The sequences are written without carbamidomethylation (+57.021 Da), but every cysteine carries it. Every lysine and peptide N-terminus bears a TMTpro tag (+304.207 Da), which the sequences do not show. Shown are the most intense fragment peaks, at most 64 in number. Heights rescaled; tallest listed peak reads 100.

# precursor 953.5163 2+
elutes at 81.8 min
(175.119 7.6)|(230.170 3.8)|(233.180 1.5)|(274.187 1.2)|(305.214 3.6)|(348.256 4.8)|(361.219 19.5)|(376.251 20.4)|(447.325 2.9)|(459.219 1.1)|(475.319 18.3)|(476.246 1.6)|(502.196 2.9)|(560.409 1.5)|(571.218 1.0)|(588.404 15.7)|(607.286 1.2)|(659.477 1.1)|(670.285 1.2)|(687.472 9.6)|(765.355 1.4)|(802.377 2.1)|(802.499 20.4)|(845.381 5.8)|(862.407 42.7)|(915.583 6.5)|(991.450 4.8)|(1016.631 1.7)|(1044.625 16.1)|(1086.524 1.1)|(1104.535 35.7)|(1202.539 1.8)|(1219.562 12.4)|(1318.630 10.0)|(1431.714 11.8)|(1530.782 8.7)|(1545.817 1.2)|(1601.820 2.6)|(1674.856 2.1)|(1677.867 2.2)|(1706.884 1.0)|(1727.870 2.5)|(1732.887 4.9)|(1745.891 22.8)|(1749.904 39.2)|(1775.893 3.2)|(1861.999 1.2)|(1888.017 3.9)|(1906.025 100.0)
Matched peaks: 175.119 is y1, 274.187 is y2, 361.219 is y3, 476.246 is y4, 607.286 is y5, 765.355 is y7, 862.407 is y8, 991.450 is y9, 1104.535 is y10, 1219.562 is y11, 1318.630 is y12, 1431.714 is y13, 1530.782 is y14, 376.251 is b1, 475.319 is b2, 588.404 is b3, 687.472 is b4, 802.499 is b5, 915.583 is b6, 1044.625 is b7, 1545.817 is b12, 459.219 is y4-NH3, 845.381 is y8-NH3, 1086.524 is y10-H2O, 1202.539 is y11-NH3, 348.256 is a1, 447.325 is a2, 560.409 is a3, 659.477 is a4, 1016.631 is a7, 1906.025 is p, 502.196 is internal-PGTMD, 305.214 is tag ion
Top hit: AVLVDLEPGTMDSVR
ID confidence: 99%
Calculated mass: 1905.0202 Da
Mass error: -1.1 ppm
Share of listed intensity explained: 81%
Cleavages seen: 13 of 14
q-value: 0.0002
Observed mass: 1905.018 Da
Residues whose order the peaks leave open: G9-T10

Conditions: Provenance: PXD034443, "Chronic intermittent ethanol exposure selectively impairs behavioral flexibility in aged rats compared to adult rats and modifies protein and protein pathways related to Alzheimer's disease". Origin (species): Rattus norvegicus. Sample conditions: material: hippocampus; time: young adult (8 weeks old at start); tmt mix: ethanol gavage and water gavage rats; fraction: 21. Protease: trypsin. Data acquired on Q Exactive HF.